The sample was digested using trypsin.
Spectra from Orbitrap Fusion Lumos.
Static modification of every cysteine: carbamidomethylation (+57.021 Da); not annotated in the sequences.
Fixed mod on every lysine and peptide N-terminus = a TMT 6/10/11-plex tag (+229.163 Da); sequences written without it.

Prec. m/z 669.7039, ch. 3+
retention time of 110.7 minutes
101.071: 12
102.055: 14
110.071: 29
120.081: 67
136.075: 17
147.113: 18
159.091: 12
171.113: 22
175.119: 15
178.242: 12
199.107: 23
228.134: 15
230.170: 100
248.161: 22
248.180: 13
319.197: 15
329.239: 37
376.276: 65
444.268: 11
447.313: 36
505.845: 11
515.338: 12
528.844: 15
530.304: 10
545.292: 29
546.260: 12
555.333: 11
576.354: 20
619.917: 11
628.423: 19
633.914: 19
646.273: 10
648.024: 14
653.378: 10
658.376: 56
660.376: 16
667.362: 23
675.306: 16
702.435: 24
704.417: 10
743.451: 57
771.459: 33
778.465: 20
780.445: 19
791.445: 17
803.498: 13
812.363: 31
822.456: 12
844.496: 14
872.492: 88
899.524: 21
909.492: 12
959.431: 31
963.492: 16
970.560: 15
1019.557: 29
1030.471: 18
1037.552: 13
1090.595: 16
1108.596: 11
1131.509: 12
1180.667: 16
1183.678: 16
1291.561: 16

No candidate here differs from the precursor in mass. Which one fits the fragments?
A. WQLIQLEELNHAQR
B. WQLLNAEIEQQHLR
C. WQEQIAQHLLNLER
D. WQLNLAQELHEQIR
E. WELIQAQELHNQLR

E
Ion types: b and y; matched: 1 for A, 1 for B, 1 for C, 1 for D and 12 for E.

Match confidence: 0.99
Identified fragments: Q immonium (101.071) | E immonium (102.055) | H immonium (110.071) | W immonium (159.091) | y1 (175.119) | tag ion (230.170) | y4 (530.304) | b2 (545.292) | b3 (658.376) | y5 (667.362) | b4 (771.459) | y6 (780.445) | b5 (899.524) | y7 (909.492) | b6 (970.560) | y8 (1037.552) | y9 (1108.596)